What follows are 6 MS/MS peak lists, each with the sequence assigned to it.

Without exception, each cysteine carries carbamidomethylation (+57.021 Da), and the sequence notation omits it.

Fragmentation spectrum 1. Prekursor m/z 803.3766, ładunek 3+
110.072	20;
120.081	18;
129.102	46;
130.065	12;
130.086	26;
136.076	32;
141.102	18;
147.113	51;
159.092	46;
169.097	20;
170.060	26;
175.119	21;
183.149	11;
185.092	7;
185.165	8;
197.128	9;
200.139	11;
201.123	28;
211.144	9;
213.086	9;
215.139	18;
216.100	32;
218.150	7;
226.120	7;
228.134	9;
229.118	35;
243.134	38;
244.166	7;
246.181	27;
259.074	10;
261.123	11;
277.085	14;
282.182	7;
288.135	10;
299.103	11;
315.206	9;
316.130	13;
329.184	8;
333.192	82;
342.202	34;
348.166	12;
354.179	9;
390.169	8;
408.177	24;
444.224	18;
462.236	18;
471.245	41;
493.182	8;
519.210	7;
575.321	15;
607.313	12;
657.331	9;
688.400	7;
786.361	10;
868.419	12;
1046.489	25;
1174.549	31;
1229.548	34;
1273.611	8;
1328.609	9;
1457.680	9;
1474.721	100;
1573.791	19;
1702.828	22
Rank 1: WEM[Oxidation]EIEVPESSRPVDTMEVK at M+1, probability 90%
Molecular formula: C103H163N25O37S2 | Theoretical neutral mass: 2406.1083 Da | Backbone bonds with an ion: 7 of 19 | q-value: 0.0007
Ions assigned: 147.11 (y1), 246.18 (y2), 607.31 (y5), 1474.72 (y13), 1573.79 (y14), 1702.83 (y15), 316.13 (b2), 129.10 (y1-H2O), 130.09 (y1-NH3), 288.14 (a2), 342.20 (internal IEV), 390.17 (internal M[Oxidation]EI), 471.25 (internal EIEV), 519.21 (internal EM[Oxidation]EI), 159.09 (immonium W)

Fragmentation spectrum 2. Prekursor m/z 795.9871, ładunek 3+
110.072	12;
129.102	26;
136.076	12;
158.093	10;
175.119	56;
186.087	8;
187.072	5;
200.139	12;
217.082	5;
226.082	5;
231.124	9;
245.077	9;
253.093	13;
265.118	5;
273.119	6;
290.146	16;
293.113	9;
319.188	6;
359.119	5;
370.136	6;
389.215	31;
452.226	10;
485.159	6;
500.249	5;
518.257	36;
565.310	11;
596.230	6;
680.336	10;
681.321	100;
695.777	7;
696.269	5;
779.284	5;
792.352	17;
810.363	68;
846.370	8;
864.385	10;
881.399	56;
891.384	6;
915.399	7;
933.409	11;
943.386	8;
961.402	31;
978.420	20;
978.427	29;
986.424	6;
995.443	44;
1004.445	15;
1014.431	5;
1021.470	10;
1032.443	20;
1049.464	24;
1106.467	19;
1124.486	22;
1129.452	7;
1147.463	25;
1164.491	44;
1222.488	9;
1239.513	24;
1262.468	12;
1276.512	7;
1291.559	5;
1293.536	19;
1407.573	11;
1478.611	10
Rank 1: AKHDLDDS[Phospho]NADENAEYEVDR, probability 95%
Molecular formula: C93H141N28O44P | Theoretical neutral mass: 2384.9394 Da | Backbone bonds with an ion: 14 of 19 | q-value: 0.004
Ions assigned: 175.12 (y1), 290.15 (y2), 389.22 (y3), 518.26 (y4), 681.32 (y5), 810.36 (y6), 881.40 (y7), 995.44 (y8), 1124.49 (y9), 1239.51 (y10), 200.14 (b2), 452.23 (b4), 565.31 (b5), 680.34 (b6), 1262.47 (b11), 158.09 (y1-NH3), 273.12 (y2-NH3), 500.25 (y4-H2O), 792.35 (y6-H2O), 978.42 (y8-NH3), 1106.47 (y9-H2O), 1222.49 (y10-NH3), 319.19 (b3-H2O), 864.39 (b8-H3PO4), 978.43 (b9-H3PO4), 1049.46 (b10-H3PO4), 1164.49 (b11-H3PO4), 1293.54 (b12-H3PO4), 1407.57 (b13-H3PO4), 1478.61 (b14-H3PO4), 186.09 (internal NA), 187.07 (internal AD), 217.08 (internal DE-CO), 245.08 (internal DE), 253.09 (internal HD), 265.12 (internal EY-CO), 293.11 (internal EY), 359.12 (internal DEN), 110.07 (immonium H), 136.08 (immonium Y)

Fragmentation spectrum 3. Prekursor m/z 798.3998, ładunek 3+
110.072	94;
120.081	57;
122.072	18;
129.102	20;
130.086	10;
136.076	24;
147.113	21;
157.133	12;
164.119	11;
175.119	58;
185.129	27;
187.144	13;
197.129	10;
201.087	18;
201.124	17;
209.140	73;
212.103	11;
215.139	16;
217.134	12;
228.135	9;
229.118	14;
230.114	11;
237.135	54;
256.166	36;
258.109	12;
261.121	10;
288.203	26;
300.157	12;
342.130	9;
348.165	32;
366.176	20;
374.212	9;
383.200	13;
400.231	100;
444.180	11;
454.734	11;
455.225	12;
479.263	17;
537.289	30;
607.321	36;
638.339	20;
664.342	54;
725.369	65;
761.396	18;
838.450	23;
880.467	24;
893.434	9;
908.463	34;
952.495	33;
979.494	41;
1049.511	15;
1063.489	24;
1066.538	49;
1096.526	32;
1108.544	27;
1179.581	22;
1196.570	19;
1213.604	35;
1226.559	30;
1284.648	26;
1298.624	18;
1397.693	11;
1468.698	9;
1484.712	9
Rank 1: HVELQGPFAEAFNNLSTHPQR at M+1, probability 99%
Molecular formula: C106H158N32O32 | Theoretical neutral mass: 2391.1720 Da | Backbone bonds with an ion: 18 of 20 | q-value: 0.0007
Ions assigned: 175.12 (y1), 400.23 (y3), 537.29 (y4), 638.34 (y5), 725.37 (y6), 838.45 (y7), 952.50 (y8), 1066.54 (y9), 1213.60 (y10), 1284.65 (y11), 1484.71 (y13), 893.43 (y16++), 237.14 (b2), 366.18 (b3), 479.26 (b4), 607.32 (b5), 664.34 (b6), 761.40 (b7), 908.46 (b8), 454.73 (b8++), 979.49 (b9), 1108.54 (b10), 1179.58 (b11), 383.20 (y3-NH3), 1049.51 (y9-NH3), 1196.57 (y10-NH3), 348.17 (b3-H2O), 209.14 (a2), 880.47 (a8), 201.09 (internal AE), 201.12 (internal LS), 228.14 (internal NL), 229.12 (internal VE), 110.07 (immonium H), 120.08 (immonium F)

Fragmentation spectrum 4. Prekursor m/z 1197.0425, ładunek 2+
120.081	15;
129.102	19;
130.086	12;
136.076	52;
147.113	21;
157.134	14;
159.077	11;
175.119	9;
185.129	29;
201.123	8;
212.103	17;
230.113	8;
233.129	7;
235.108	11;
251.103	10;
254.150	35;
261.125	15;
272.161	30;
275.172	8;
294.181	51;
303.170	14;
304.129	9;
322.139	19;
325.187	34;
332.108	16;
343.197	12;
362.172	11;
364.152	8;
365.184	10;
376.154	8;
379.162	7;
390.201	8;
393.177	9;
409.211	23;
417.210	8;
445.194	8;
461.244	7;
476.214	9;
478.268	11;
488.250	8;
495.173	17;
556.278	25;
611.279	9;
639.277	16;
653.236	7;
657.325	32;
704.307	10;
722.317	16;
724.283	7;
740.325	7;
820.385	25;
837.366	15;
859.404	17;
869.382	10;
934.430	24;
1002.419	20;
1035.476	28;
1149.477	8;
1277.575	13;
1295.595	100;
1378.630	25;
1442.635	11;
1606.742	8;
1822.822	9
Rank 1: LASAYSEDIM[Oxidation]PYTNYTFDFK at M+1, probability 99%
Molecular formula: C110H154N22O36S | Theoretical neutral mass: 2391.0617 Da | Backbone bonds with an ion: 14 of 19 | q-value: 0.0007
Ions assigned: 147.11 (y1), 294.18 (y2), 409.21 (y3), 556.28 (y4), 657.33 (y5), 820.39 (y6), 934.43 (y7), 1035.48 (y8), 1295.60 (y10), 1442.64 (y11), 185.13 (b2), 272.16 (b3), 343.20 (b4), 837.37 (b8), 129.10 (y1-H2O), 130.09 (y1-NH3), 1277.58 (y10-H2O), 1378.63 (y11-CH4SO), 1606.74 (y13-CH4SO), 1822.82 (y15-CH4SO), 254.15 (b3-H2O), 325.19 (b4-H2O), 488.25 (b5-H2O), 157.13 (a2), 159.08 (internal AS), 212.10 (internal ASA-H2O), 230.11 (internal ASA), 235.11 (internal AY), 251.10 (internal YS), 261.13 (internal IM[Oxidation]), 304.13 (internal SAY-H2O), 322.14 (internal SAY), 332.11 (internal SED), 362.17 (internal PYT), 364.15 (internal TFD), 376.15 (internal DIM[Oxidation]), 379.16 (internal YTN), 393.18 (internal ASAY), 445.19 (internal SEDI), 476.21 (internal PYTN), 495.17 (internal YSED), 639.28 (internal PYTNY), 740.33 (internal PYTNYT), 120.08 (immonium F), 136.08 (immonium Y)

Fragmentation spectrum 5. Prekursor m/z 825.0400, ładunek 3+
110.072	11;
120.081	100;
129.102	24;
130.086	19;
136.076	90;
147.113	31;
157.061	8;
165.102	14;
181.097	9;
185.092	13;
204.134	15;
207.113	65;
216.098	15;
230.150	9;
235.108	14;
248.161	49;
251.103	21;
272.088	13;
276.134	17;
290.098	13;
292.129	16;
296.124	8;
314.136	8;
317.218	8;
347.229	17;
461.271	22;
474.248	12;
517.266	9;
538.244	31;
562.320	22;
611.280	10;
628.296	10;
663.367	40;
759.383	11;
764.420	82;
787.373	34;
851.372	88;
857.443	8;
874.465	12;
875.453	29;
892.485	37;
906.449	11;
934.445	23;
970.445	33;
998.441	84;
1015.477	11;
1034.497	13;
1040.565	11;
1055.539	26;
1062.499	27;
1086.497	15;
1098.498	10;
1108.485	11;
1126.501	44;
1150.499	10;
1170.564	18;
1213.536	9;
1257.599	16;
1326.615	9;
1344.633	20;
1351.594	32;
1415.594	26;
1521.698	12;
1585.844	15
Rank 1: SFM[Oxidation]RPSEFQSSDYQTTTNVTK at M+3, probability 90%
Molecular formula: C105H160N28O39S | Theoretical neutral mass: 2469.1118 Da | Backbone bonds with an ion: 15 of 20 | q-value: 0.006
Ions assigned: 147.11 (y1), 248.16 (y2), 347.23 (y3), 461.27 (y4), 562.32 (y5), 663.37 (y6), 764.42 (y7), 1055.54 (y9), 1170.56 (y10), 1257.60 (y11), 1344.63 (y12), 235.11 (b2), 538.24 (b4), 851.37 (b7), 998.44 (b8), 1126.50 (b9), 1213.54 (b10), 1415.59 (b12), 129.10 (y1-H2O), 130.09 (y1-NH3), 230.15 (y2-H2O), 874.47 (y8-H2O), 875.45 (y8-NH3), 1326.62 (y12-H2O), 474.25 (b4-CH4SO), 787.37 (b7-CH4SO), 934.45 (b8-CH4SO), 1062.50 (b9-CH4SO), 1108.49 (b9-H2O), 1351.59 (b12-CH4SO), 207.11 (a2), 970.45 (a8), 1098.50 (a9), 185.09 (internal PS), 216.10 (internal QS), 272.09 (internal SSD-H2O), 276.13 (internal FQ), 290.10 (internal SSD), 292.13 (internal YQ), 296.12 (internal PSE-H2O), 314.14 (internal PSE), 120.08 (immonium F), 136.08 (immonium Y)

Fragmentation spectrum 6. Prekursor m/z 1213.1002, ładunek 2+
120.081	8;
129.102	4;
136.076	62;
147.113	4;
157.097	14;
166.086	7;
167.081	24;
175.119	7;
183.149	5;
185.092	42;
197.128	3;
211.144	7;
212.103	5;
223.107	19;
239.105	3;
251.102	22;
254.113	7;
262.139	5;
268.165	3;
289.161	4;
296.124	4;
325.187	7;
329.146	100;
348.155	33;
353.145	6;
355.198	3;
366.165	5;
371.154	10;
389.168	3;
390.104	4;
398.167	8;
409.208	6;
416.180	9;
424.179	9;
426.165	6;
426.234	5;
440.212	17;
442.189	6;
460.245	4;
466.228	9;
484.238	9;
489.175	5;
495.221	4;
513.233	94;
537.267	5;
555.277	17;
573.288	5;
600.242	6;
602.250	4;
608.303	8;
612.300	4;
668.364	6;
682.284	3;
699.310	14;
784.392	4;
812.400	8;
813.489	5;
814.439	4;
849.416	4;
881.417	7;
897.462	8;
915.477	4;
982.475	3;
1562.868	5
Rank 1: ESATIALQTPINDCVISVPSYF, probability 90%
Molecular formula: C108H169N25O36S | Theoretical neutral mass: 2424.1883 Da | Backbone bonds with an ion: 9 of 21 | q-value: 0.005 | Termini: one end was not made by the enzyme
Ions assigned: 166.09 (y1), 329.15 (y2), 416.18 (y3), 513.23 (y4), 612.30 (y5), 389.17 (b4), 573.29 (b6), 814.44 (b8), 915.48 (b9), 398.17 (y3-H2O), 495.22 (y4-H2O), 371.15 (b4-H2O), 484.24 (b5-H2O), 555.28 (b6-H2O), 668.36 (b7-H2O), 897.46 (b9-H2O), 157.10 (internal PS-CO), 167.08 (internal PS-H2O), 183.15 (internal PI-CO), 185.09 (internal PS), 197.13 (internal VP), 211.14 (internal PI), 223.11 (internal SY-CO), 251.10 (internal SY), 325.19 (internal PIN), 348.16 (internal PSY), 426.23 (internal TPIN), 440.21 (internal PIND), 489.18 (internal NDCV), 600.24 (internal PINDC), 699.31 (internal PINDCV), 120.08 (immonium F), 136.08 (immonium Y)

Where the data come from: Organisms in this study: Spodoptera frugiperda and Trichoplusia ni. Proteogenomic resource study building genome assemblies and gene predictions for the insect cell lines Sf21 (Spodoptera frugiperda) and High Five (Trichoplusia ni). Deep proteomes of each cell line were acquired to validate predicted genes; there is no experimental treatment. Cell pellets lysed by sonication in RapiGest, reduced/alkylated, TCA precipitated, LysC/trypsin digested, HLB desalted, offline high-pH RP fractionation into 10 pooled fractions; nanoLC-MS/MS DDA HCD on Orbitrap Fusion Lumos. The digesting enzyme was trypsin. The software merged each recognised isotope cluster into one peak at charge 1.